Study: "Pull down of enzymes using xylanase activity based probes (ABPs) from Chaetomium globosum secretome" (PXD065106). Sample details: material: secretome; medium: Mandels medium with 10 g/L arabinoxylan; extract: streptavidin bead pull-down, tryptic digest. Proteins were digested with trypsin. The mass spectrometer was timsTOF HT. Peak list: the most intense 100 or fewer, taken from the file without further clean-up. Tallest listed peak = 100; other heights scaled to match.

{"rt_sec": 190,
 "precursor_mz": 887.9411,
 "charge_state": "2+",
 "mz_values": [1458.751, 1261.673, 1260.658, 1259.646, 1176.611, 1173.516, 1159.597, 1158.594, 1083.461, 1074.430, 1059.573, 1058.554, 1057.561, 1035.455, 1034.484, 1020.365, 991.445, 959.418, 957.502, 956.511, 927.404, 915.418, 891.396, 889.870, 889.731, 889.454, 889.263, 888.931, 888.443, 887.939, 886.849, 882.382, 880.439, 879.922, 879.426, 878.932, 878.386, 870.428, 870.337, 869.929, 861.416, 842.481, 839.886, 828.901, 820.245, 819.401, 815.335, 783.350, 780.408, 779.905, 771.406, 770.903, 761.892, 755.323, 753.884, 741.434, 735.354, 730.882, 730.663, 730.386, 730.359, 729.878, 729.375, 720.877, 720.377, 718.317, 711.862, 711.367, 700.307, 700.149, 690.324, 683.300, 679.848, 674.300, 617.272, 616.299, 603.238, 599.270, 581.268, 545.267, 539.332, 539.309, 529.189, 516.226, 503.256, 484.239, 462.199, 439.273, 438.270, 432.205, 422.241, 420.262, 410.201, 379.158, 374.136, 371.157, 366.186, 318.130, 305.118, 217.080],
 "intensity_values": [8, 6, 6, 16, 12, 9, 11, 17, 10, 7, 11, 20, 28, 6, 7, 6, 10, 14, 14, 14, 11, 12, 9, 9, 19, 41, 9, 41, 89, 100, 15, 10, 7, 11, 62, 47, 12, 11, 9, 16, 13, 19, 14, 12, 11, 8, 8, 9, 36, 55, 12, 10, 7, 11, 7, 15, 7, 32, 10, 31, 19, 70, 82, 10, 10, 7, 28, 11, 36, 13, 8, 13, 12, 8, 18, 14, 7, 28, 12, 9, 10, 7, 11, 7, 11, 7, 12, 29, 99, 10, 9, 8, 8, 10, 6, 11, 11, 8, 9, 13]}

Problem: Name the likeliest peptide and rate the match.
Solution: TDTPTTTTNTTTTPPPK
Estimated confidence: secure, 99%

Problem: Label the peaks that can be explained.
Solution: b2 = 217.080, b3 = 318.130, y4 = 438.270, y4 M+1 = 439.273, b5 = 516.226, y5 = 539.309, b6-H2O = 599.270, b6 = 617.272, a7 = 690.324, b7-H2O = 700.307, b7 = 718.317, y14-H2O²⁺ = 720.377, y14-NH3²⁺ = 720.877, y14²⁺ = 729.375, y14²⁺ M+1 = 729.878, y14²⁺ M+2 = 730.386, y14²⁺ M+3 = 730.882, y15-H2O²⁺ = 770.903, y15-H2O²⁺ M+1 = 771.406, y15²⁺ = 779.905, y15²⁺ M+1 = 780.408, y16-NH3²⁺ = 828.901, prec-H2O²⁺ = 878.932, prec-NH3²⁺ = 879.426, prec-NH3²⁺ M+1 = 879.922, prec²⁺ = 887.939, prec²⁺ M+1 = 888.443, b9-H2O = 915.418, y9 = 956.511, b10 = 1034.484, y10 = 1057.561, y11 = 1158.594, y11 M+1 = 1159.597, y12 = 1259.646, y12 M+1 = 1260.658

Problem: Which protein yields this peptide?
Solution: Uncharacterized protein (CHGG_04306, Q2H1P0), residues 79 to 95.